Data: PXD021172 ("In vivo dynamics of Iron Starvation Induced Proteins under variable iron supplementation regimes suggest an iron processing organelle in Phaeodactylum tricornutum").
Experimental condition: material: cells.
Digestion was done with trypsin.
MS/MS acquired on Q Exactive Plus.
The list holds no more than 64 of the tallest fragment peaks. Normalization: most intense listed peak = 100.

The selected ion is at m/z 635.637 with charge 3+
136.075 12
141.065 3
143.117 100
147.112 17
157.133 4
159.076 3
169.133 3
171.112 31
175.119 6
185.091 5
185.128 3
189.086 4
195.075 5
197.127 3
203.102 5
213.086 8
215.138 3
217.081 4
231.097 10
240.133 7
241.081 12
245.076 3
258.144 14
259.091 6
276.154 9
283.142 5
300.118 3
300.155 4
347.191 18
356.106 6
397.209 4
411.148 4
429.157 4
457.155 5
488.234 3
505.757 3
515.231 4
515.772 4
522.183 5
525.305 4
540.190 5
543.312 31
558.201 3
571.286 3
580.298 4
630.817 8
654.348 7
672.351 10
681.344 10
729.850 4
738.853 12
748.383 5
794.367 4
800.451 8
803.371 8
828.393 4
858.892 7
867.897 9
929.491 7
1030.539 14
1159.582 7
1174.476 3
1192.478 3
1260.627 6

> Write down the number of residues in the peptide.
The peptide has 17 residues.

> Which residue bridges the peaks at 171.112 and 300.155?
Gap of 129.043 observed, consistent with residue mass 129.043 for glutamate (E).

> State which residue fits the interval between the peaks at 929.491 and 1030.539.
Gap of 101.048 observed, consistent with residue mass 101.048 for threonine (T).

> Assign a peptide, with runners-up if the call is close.
1. GLEEDTTETEKEPVAEK (near certain, 99%)

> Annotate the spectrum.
{"143.117": "a2", "147.112": "y1", "169.133": "internal PV-CO", "171.112": "b2", "185.091": "internal TT-H2O", "189.086": "internal DT-CO", "197.127": "internal PV", "203.102": "internal TT", "213.086": "internal TE-H2O", "217.081": "internal DT", "231.097": "internal TE", "241.081": "internal EE-H2O", "245.076": "internal ED", "258.144": "y2-H2O", "259.091": "internal EE", "276.154": "y2", "300.155": "b3", "347.191": "y3", "397.209": "internal EPVA", "488.234": "internal ETEK", "515.772": "y9²⁺", "525.305": "y5-H2O", "543.312": "y5", "571.286": "y10-H2O²⁺", "580.298": "y10²⁺", "630.817": "y11²⁺", "654.348": "y6-H2O", "672.351": "y6", "681.344": "y12²⁺", "729.850": "y13-H2O²⁺", "738.853": "y13²⁺", "794.367": "y14-H2O²⁺", "800.451": "y7", "803.371": "y14²⁺", "858.892": "y15-H2O²⁺", "867.897": "y15²⁺", "929.491": "y8", "1030.539": "y9", "1159.582": "y10", "1260.627": "y11"}

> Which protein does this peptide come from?
Large ribosomal subunit protein bL25 L25 domain-containing protein (PTTT1_LOCUS27224, A0A8J9TEF3), residues 262 to 278.

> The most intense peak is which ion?
At m/z 143.117 the ion is a2, which denotes the first 2 residues (GL), charge 1+, minus CO.

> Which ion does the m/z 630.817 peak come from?
The peak at m/z 630.817 comes from y11²⁺, that is, the last 11 residues (TETEKEPVAEK), charge 2+.

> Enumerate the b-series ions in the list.
b2 and b3.